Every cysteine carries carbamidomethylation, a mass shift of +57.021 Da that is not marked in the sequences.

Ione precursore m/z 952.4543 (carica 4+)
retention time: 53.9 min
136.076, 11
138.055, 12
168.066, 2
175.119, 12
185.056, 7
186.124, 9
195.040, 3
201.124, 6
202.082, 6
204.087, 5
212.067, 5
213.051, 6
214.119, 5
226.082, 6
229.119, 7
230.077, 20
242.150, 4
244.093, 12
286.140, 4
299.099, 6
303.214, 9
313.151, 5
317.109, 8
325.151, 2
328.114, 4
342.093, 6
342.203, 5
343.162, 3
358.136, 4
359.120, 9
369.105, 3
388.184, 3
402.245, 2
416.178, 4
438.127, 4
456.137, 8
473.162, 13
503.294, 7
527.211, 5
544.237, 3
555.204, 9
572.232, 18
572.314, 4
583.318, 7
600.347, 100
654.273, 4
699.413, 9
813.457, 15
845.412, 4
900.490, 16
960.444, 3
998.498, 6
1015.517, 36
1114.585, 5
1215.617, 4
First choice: DNENVVGEYSSELEKHQLYIDETVN[Deamidated]SNVPTNIR
Assignment confidence: 90%
Modified residues: deamidation on N25 | Formula: C162H252N44O62 | Monoisotopic mass: 3805.7919 Da | Precursor error: -1.0 ppm | Share of listed intensity explained: 84% | Backbone bonds with an ion: 13 of 32 | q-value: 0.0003
Marked peaks:
136.076, 11 "Y immonium"
138.055, 12 "unknown"
168.066, 2 "unknown"
175.119, 12 "y1"
185.056, 7 "unknown"
186.124, 9 "internal NV-CO"
195.040, 3 "unknown"
201.124, 6 "internal TV"
202.082, 6 "a2"
204.087, 5 "unknown"
212.067, 5 "b2-H2O"
213.051, 6 "b2-NH3"
214.119, 5 "internal NV"
226.082, 6 "internal NE-H2O"
229.119, 7 "internal ID"
230.077, 20 "b2"
242.150, 4 "internal QL"
244.093, 12 "internal NE"
286.140, 4 "internal VGE"
299.099, 6 "internal N[Deamidated]SN-H2O"
303.214, 9 "unknown"
313.151, 5 "internal PTN"
317.109, 8 "internal N[Deamidated]SN"
325.151, 2 "internal ENV-H2O"
328.114, 4 "unknown"
342.093, 6 "b3-NH3"
342.203, 5 "unknown"
343.162, 3 "internal ENV"
358.136, 4 "internal NEN"
359.120, 9 "b3"
369.105, 3 "unknown"
388.184, 3 "unknown"
402.245, 2 "y3"
416.178, 4 "internal VN[Deamidated]SN"
438.127, 4 "unknown"
456.137, 8 "b4-NH3"
473.162, 13 "b4"
503.294, 7 "y4"
527.211, 5 "unknown"
544.237, 3 "a5"
555.204, 9 "b5-NH3"
572.232, 18 "b5"
572.314, 4 "unknown"
583.318, 7 "y5-NH3"
600.347, 100 "y5"
654.273, 4 "b6-NH3"
699.413, 9 "y6"
813.457, 15 "y7"
845.412, 4 "unknown"
900.490, 16 "y8"
960.444, 3 "unknown"
998.498, 6 "y9-NH3"
1015.517, 36 "y9"
1114.585, 5 "y10"
1215.617, 4 "unknown"

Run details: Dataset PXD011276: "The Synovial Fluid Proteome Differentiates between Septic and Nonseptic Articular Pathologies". The material is from Equus caballus. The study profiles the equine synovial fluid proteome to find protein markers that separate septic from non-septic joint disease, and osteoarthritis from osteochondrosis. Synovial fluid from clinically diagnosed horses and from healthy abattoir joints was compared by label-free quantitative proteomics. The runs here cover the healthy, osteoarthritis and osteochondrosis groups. Conditions of this sample: material: synovial fluid; health: osteoarthritis; extract: ProteoMiner low-abundance protein enrichment, on-bead tryptic digest. The digestion used trypsin. Recorded on Q Exactive.